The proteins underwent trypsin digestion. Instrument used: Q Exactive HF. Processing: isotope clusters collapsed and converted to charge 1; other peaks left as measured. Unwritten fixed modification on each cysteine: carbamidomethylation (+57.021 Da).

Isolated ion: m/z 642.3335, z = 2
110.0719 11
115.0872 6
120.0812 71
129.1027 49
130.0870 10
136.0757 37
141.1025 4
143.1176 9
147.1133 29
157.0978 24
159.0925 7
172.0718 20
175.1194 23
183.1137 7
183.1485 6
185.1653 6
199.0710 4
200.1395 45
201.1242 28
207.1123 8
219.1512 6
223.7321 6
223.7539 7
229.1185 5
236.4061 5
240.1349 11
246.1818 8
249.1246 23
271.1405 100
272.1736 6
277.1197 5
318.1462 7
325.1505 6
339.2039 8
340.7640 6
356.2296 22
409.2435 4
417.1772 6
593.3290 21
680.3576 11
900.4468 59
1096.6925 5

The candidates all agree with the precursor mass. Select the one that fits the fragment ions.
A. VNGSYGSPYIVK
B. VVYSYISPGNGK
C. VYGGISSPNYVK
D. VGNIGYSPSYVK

D, namely VGNIGYSPSYVK.

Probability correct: 99%
Fragment assignments:
147.1133	y1+
246.1818	y2+
409.2435	y3+
593.3290	y5+
680.3576	y6+
900.4468	y8+
157.0978	b2+
271.1405	b3+
130.0870	y1-NH3+
129.1027	a2+
172.0718	GN internal
136.0757	imm Y